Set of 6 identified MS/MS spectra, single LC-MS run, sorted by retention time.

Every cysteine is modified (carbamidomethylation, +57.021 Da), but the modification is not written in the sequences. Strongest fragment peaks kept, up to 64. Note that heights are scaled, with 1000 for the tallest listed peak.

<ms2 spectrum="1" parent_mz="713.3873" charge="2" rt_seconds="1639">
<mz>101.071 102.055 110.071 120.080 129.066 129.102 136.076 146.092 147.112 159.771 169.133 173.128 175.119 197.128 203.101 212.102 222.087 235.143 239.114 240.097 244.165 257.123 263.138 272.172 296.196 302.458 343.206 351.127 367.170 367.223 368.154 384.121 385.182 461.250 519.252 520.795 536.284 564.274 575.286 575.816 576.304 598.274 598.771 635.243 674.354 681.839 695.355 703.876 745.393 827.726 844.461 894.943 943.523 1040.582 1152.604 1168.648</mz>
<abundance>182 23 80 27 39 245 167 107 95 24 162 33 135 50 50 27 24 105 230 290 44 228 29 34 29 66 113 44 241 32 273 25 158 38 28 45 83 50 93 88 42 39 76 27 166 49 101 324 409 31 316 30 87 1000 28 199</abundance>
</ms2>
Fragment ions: 101.071 -> a1, 169.133 -> int PV-CO, 175.119 -> y1, 197.128 -> int PV, 239.114 -> b2-H2O, 240.097 -> b2-NH3, 257.123 -> b2, 296.196 -> int PVV, 367.170 -> b3-H2O, 368.154 -> b3-NH3, 385.182 -> b3, 461.250 -> y4, 520.795 -> y10++, 564.274 -> b5-NH3, 575.286 -> y5, 575.816 -> y11-H2O++, 576.304 -> y11-NH3++, 674.354 -> y6, 703.876 -> parent-H2O++, 745.393 -> y7, 844.461 -> y8, 943.523 -> y9, 1040.582 -> y10, 1168.648 -> y11
Best hit: QQQPVVAVNSAQR selected as M+1
Confidence: very strong
Other contenders: none
Chemical formula: C59H101N21O20; Bonds covered: 9 of 12; Order not fixed by the main ion series: S10-Q12

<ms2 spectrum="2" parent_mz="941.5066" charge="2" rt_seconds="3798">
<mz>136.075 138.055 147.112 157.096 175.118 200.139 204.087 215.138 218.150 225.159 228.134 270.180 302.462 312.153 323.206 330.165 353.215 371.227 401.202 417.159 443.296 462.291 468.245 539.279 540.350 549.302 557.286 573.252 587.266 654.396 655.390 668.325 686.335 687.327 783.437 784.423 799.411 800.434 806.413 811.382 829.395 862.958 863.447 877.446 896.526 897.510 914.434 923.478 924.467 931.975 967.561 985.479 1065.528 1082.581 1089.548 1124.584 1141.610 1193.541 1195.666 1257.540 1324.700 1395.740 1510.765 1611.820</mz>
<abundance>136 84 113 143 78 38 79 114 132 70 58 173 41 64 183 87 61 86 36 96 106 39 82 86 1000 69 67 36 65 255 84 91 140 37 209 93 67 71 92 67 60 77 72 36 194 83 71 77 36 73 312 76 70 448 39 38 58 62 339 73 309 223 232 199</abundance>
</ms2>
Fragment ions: 147.112 -> y1, 157.096 -> b2, 200.139 -> y2-H2O, 215.138 -> int LT, 218.150 -> y2, 270.180 -> b3, 312.153 -> int LTD-H2O, 323.206 -> int PPK, 330.165 -> int LTD, 353.215 -> b4-H2O, 371.227 -> b4, 401.202 -> int LTDA, 417.159 -> int TDAE, 443.296 -> y4, 468.245 -> b5-H2O, 539.279 -> b6-H2O, 540.350 -> y5, 557.286 -> b6, 654.396 -> y6, 668.325 -> b7-H2O, 686.335 -> b7, 783.437 -> y7, 799.411 -> b8, 806.413 -> y15++, 862.958 -> y16++, 896.526 -> y8, 914.434 -> b9, 967.561 -> y9, 985.479 -> b10, 1082.581 -> y10, 1195.666 -> y11, 1324.700 -> y12, 1395.740 -> y13, 1510.765 -> y14, 1611.820 -> y15
Best hit: GVLTDAELDALENPPKAK selected as M+1
Confidence: very strong
Other contenders: none
Chemical formula: C82H137N21O29; Bonds covered: 15 of 17; Order not fixed by the main ion series: G1-V2, P15-K16

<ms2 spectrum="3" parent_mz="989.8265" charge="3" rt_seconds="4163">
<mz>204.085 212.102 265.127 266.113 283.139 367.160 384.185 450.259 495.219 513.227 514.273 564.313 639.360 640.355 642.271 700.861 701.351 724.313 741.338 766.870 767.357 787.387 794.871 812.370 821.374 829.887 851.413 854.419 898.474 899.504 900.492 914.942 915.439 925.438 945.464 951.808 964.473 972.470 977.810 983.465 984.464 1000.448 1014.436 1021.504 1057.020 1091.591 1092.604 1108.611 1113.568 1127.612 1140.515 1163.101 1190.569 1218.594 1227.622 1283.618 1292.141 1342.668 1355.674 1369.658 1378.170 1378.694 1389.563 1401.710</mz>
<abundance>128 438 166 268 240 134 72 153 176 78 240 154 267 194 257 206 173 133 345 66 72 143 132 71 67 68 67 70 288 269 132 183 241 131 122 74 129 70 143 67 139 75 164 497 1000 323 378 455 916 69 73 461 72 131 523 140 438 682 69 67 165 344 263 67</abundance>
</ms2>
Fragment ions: 212.102 -> b2, 265.127 -> b3-H2O, 266.113 -> b3-NH3, 283.139 -> b3, 367.160 -> b4-NH3, 384.185 -> b4, 450.259 -> y8++, 495.219 -> b5-H2O, 513.227 -> b5, 564.313 -> y10++, 642.271 -> b6, 700.861 -> y13++, 724.313 -> b7-NH3, 741.338 -> b7, 854.419 -> b8, 899.504 -> y8, 914.942 -> y17++, 915.439 -> y17++ isotope, 964.473 -> y18++, 983.465 -> parent-H2O+++, 1021.504 -> y19++, 1057.020 -> y20++, 1113.568 -> y21++, 1127.612 -> y10, 1163.101 -> y22++, 1218.594 -> y23-H2O++, 1227.622 -> y23++, 1283.618 -> y24-NH3++, 1292.141 -> y24++, 1342.668 -> y25++, 1369.658 -> y26-NH3++, 1378.170 -> y26++
Best hit: NPATEEVIANVQQGDASDIDQAVQAARR selected as M+1
Confidence: strong
Other contenders: none
Chemical formula: C121H200N40O47; Bonds covered: 13 of 27; Order not fixed by the main ion series: N1-P2, Q12-D15, A16-D18, I19-D20, Q21-R28

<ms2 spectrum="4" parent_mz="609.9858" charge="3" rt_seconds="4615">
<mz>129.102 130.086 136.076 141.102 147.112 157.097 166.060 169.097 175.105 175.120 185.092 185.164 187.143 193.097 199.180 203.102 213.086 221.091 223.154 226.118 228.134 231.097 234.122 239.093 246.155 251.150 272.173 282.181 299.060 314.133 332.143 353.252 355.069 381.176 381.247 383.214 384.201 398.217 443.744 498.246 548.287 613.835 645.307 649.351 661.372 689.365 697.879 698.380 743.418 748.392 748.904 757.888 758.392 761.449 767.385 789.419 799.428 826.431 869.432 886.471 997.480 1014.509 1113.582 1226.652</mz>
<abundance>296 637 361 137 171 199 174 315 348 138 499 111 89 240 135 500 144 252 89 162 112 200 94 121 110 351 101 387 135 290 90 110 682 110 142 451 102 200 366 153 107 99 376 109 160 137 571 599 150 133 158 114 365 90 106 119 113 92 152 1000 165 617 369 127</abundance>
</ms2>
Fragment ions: 175.105 -> a2, 175.120 -> y1, 185.092 -> b2-H2O, 203.102 -> b2, 246.155 -> y2, 282.181 -> int PAL, 314.133 -> b3-H2O, 332.143 -> b3, 381.247 -> int PALV, 383.214 -> y3, 498.246 -> y4, 548.287 -> y9-H2O++, 613.835 -> y10++, 645.307 -> y5, 649.351 -> y11++, 689.365 -> y12-NH3++, 697.879 -> y12++, 698.380 -> y12++ isotope, 748.392 -> y13++, 758.392 -> y6, 869.432 -> y7-NH3, 997.480 -> y8-NH3, 1014.509 -> y8, 1113.582 -> y9, 1226.652 -> y10
Best hit: TTETPALVQQLFDHAR selected as M+1
Confidence: very strong
Other contenders: none
Chemical formula: C80H127N23O26; Bonds covered: 13 of 15; Order not fixed by the main ion series: none

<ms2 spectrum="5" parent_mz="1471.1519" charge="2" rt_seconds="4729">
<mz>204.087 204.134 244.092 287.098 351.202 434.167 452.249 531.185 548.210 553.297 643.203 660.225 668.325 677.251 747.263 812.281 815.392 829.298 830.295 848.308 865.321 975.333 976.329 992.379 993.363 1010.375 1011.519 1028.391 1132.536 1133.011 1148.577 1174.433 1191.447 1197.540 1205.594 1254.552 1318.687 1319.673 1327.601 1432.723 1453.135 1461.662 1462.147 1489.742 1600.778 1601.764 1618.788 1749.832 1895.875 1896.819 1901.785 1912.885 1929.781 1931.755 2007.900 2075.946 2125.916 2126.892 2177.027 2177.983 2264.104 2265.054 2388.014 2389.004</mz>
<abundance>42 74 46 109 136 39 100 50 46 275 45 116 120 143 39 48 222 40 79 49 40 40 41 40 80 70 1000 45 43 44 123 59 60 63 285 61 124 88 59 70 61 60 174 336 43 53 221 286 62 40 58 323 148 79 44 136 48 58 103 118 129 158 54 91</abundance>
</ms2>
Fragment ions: 204.134 -> y2, 244.092 -> int NE, 287.098 -> b3, 351.202 -> y3, 434.167 -> b4, 452.249 -> y4, 531.185 -> b5-NH3, 548.210 -> b5, 553.297 -> y5, 660.225 -> b6-NH3, 668.325 -> y6, 677.251 -> b6, 747.263 -> b7-NH3, 815.392 -> y7, 848.308 -> b8-NH3, 865.321 -> b8, 1010.375 -> b9-H2O, 1011.519 -> y9, 1028.391 -> b9, 1148.577 -> y10, 1174.433 -> b10-NH3, 1191.447 -> b10, 1205.594 -> y11, 1318.687 -> y12, 1327.601 -> y23++, 1432.723 -> y13, 1462.147 -> parent-NH3++, 1489.742 -> y14, 1600.778 -> y15-H2O, 1601.764 -> y15-NH3, 1618.788 -> y15, 1749.832 -> y16, 1895.875 -> y17-NH3, 1901.785 -> a17, 1912.885 -> y17, 1929.781 -> b17, 2075.946 -> y18, 2125.916 -> b19, 2177.027 -> y19, 2388.014 -> b21, 2389.004 -> b21 isotope
Best hit: NGDFNESTYYMEGNLGHPVFDTTFGK selected as M+1
Confidence: very strong
Other contenders: none
Chemical formula: C131H182N32O44S; Bonds covered: 21 of 25; Order not fixed by the main ion series: N1-D3, P18-V19, G25-K26

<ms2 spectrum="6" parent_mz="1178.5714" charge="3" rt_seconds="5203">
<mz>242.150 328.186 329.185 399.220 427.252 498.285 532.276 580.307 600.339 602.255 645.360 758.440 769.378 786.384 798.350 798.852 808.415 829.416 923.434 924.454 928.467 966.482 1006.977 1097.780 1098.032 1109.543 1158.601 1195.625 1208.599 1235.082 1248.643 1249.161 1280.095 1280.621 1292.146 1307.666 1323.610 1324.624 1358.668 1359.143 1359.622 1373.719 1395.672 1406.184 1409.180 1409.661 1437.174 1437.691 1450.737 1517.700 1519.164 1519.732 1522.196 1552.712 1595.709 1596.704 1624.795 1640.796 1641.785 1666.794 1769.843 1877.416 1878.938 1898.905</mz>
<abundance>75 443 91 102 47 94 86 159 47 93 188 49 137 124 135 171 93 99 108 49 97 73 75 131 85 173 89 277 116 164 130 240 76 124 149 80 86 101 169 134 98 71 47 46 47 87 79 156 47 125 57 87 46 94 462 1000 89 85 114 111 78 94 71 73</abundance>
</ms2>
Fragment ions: 328.186 -> b3, 399.220 -> int LDVA, 427.252 -> b4, 498.285 -> b5, 808.415 -> y7, 923.434 -> y8, 1109.543 -> y10, 1208.599 -> y11, 1280.095 -> y23++, 1307.666 -> y12, 1437.174 -> y27++, 1519.732 -> b15, 1552.712 -> y29++, 1640.796 -> y15, 1641.785 -> y15 isotope, 1769.843 -> y16, 1898.905 -> y17
Best hit: VLDVACGTGVDSTMLLEEGFEVVSVDASDKM(ox)LK selected as M+3
Confidence: strong
Other contenders: none
Chemical formula: C150H248N36O55S3; Bonds covered: 14 of 32; Order not fixed by the main ion series: V1-D3, G7-V10, D11-L15, G19-E21, S24-V25, A27-K33

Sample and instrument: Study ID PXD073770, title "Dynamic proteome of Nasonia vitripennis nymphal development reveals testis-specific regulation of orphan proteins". The sample originates from Nasonia vitripennis. Digestion protease: trypsin. These spectra were measured on Q Exactive HF.